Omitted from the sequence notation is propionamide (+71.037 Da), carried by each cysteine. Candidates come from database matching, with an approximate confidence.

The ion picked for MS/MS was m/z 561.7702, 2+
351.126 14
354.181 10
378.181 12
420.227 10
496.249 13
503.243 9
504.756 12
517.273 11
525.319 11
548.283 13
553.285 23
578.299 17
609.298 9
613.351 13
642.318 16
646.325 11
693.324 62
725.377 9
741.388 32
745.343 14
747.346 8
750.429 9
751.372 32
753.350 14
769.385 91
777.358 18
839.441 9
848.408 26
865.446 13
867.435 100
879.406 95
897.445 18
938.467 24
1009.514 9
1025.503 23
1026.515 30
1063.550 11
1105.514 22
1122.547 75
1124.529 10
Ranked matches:
1. DKWDTVCGK, probability 0.98
Modified residues: only the fixed ones; Formula: C48H75N13O16S; Matched intensity: 21%; Cleavages seen: 4 of 8; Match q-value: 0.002; Neutral mass: 1121.526 Da; Order taken from the database: D1-K2, T5-V6, C7-K9
Matched peaks: [(378.181, "y3"), (578.299, "y5"), (693.324, "y6"), (879.406, "y7"), (745.343, "b6")]

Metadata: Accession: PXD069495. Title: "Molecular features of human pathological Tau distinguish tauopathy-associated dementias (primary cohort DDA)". Sampled organism(s): Homo sapiens. Sample conditions: material: cerebral cortex; clinical group: chronic traumatic encephalopathy; extract: sarkosyl-insoluble fraction. The digest was prepared with trypsin. Recorded on timsTOF Pro.